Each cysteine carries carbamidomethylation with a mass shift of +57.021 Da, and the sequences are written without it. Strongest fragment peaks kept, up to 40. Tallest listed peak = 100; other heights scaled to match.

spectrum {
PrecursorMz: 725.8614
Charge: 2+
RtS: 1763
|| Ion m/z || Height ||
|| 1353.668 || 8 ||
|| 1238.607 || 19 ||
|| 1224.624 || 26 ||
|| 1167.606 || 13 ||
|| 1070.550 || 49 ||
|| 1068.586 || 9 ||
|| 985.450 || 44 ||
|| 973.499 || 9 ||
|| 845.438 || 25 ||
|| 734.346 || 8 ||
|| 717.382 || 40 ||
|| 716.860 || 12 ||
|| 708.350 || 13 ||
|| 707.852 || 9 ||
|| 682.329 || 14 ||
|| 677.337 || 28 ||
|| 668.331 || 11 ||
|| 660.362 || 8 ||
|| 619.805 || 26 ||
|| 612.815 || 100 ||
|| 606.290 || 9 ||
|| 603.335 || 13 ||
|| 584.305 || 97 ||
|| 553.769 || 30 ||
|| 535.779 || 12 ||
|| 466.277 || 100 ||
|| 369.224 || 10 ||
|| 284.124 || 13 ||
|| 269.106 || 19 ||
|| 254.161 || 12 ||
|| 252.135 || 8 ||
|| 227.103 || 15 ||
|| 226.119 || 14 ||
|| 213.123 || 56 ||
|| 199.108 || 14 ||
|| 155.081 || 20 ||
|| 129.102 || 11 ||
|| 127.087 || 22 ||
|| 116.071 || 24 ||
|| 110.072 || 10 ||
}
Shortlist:
  PQ[Deamidated]GPPQQGGHPRPP 99%
Intensity explained: 89%
Bond coverage: 13 of 13
Observed mass: 1449.708 Da
Fragment ions:
- 110.072: imm(H)
- 116.071: y1
- 127.087: internal-GP-CO
- 155.081: internal-GP
- 199.108: a2
- 213.123: y2
- 226.119: internal-PQ
- 227.103: b2
- 252.135: internal-GPP
- 254.161: internal-PR
- 284.124: b3
- 369.224: y3
- 466.277: y4
- 535.779: y10²⁺
- 584.305: y11²⁺
- 603.335: y5
- 606.290: b6
- 612.815: y12²⁺
- 619.805: b12²⁺
- 660.362: y6
- 668.331: b13²⁺
- 677.337: y13²⁺
- 716.860: precursor-H2O²⁺
- 717.382: y7
- 734.346: b7
- 845.438: y8
- 973.499: y9
- 985.450: b10
- 1070.550: y10
- 1167.606: y11
- 1224.624: y12
- 1238.607: b12
- 1353.668: y13

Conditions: Organism(s): Homo sapiens. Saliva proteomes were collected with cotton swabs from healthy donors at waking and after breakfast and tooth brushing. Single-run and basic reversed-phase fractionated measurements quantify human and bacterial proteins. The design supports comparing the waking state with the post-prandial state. Recorded for this sample: material: saliva; clinical group: healthy; fraction: 1. Method used for fragmentation: HCD.